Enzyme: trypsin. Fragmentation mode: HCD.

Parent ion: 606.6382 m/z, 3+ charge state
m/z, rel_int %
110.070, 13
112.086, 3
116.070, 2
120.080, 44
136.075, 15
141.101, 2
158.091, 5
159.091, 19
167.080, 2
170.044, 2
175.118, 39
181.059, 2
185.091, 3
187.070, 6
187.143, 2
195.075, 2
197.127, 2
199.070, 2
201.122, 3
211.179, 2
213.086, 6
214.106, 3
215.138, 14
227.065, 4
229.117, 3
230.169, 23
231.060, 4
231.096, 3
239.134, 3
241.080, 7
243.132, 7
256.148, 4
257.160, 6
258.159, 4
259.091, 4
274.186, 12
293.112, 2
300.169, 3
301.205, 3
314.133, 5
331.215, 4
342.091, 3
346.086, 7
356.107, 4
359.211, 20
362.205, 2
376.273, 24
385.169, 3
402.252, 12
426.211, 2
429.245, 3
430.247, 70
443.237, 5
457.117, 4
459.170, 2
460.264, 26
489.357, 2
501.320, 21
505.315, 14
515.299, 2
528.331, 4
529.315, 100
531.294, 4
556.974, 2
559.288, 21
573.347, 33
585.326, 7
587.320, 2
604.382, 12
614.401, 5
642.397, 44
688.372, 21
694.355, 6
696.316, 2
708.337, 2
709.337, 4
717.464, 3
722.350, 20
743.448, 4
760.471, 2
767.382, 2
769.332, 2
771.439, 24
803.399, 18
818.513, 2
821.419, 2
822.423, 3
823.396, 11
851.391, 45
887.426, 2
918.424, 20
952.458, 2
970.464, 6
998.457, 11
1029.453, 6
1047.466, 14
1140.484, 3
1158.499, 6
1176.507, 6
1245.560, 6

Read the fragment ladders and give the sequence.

Precursor (3+) at m/z 606.6382: neutral mass 1816.893 Da.

y series (read from the C-terminus; start 19.018, water plus a proton):
y1 175.118: +156.100 = R
y2 274.186: +99.068 = V
y3 460.264: +186.078 = W
y4 573.347: +113.083 = L/I
y5 688.372: +115.025 = D
y6 803.399: +115.027 = D
y7 918.424: +115.025 = D
y8 1047.466: +129.042 = E
y9 1176.507: +129.041 = E
MH+ exceeds the last y ion by 641.39, corresponding to an unread stretch

The b ions, taken from the N-terminus, build up from a proton (1.007):
b1 359.211: +358.204 = E with the terminal +229.16
b2 430.247: +71.036 = A
b3 529.315: +99.068 = V
b4 642.397: +113.082 = L/I
b5 771.439: +129.042 = E
b ion 1245.560: +474.121 = an unread stretch

[TMT6plex]-EAVLEEDDDLWVR is the matched peptide, and its calculated mass is 1816.905 Da. The masses do not tell L from I, so that choice is not read from the ladders.

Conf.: 0.99
Peaks accounted for:
y1: 175.118
y2: 274.186
y3: 460.264
y4: 573.347
y5: 688.372
y6: 803.399
y7: 918.424
y8: 1047.466
y9: 1176.507
b1: 359.211
b2: 430.247
b3: 529.315
b4: 642.397
b5: 771.439
b9: 1245.560
y1-NH3: 158.091
y2-NH3: 257.160
y3-NH3: 443.237
y8-H2O: 1029.453
y9-H2O: 1158.499
a1: 331.215
a2: 402.252
a3: 501.320
a4: 614.401
a5: 743.448
DL-CO internal: 201.122
LE-CO internal: 215.138
DL internal: 229.117
DD internal: 231.060
EE-CO internal: 231.096
EE-H2O internal: 241.080
LE internal: 243.132
EE internal: 259.091
LW internal: 300.169
DDD internal: 346.086
DDDL internal: 459.170
imm(R-NH3): 112.086
imm(W): 159.091
tag ion: 230.169